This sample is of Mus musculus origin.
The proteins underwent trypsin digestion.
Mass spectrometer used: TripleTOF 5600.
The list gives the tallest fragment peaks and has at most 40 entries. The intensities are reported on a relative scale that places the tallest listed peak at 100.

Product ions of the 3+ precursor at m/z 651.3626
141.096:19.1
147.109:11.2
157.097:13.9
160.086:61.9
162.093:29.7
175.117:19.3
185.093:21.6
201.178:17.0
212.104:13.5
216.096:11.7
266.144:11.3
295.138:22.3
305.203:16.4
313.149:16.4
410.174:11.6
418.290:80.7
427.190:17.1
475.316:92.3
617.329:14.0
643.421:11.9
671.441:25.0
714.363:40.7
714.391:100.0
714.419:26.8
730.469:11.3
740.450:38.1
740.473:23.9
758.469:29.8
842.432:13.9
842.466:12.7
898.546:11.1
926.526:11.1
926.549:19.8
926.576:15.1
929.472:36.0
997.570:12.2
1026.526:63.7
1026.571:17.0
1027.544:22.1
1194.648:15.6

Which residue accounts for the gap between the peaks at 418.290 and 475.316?
For a gap of 57.026, the match is glycine (G), with residue mass 57.021.

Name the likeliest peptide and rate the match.
(+304.21)-LGPVSPAPSQPNSQIR
Est. probability: 99%
Could also be: none in contention

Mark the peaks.
175.117: y1 | 617.329: y5 | 714.391: y6 | 842.432: y7 | 929.472: y8 | 1026.526: y9 | 418.290: b1 | 475.316: b2 | 671.441: b4 | 758.469: b5 | 926.549: b7 | 740.450: b5-H2O | 730.469: a5 | 216.096: internal SQ | 295.138: internal PSQ-H2O | 313.149: internal PSQ | 427.190: internal SQPN

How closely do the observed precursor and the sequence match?
Taking 651.3671 as the calculated m/z, the error equals -6.9 ppm.